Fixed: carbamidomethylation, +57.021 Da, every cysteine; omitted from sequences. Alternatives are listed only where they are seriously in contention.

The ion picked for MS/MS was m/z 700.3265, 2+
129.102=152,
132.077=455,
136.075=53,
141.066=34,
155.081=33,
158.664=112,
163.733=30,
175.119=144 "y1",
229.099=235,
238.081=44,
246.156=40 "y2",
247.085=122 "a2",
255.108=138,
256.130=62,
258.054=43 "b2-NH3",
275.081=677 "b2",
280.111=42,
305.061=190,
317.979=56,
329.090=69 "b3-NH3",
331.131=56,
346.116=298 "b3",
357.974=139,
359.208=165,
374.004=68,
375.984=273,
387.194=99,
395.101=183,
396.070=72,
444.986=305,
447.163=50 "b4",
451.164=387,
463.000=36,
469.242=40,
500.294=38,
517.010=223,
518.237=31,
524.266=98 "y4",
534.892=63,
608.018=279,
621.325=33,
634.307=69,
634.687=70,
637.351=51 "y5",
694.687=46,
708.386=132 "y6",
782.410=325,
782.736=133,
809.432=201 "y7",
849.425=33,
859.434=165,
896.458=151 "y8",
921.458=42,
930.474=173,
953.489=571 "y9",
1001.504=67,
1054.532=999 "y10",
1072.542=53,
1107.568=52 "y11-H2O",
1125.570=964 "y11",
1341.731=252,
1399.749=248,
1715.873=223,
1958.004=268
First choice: NCATGSTALFMAR, firm
Molecular formula: C57H94N18O19S2; Calculated mass: 1398.6384 Da; Share of listed intensity explained: 43%; Bonds covered: 10 of 12; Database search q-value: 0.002; Protein: Sterol carrier protein 2 (SCP2, P22307); Organism: Homo sapiens; Measured neutral mass: 1398.638 Da; Specificity: one end was not made by the enzyme; Order not shown by the fragments: N1-C2, F10-M11

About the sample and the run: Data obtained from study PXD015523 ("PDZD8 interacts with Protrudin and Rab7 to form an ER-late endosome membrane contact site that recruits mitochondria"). The sample was sourced from Homo sapiens. Sample conditions: strain: HCT116; material: cells; treatment: DSP crosslinking; extract: immunoprecipitation, on-bead tryptic digest. The digestion used trypsin. The experiment used Q Exactive Plus as its mass spectrometer. Peaks come from MaxQuant's processed lists, in which most multiply charged fragments are given as 1+.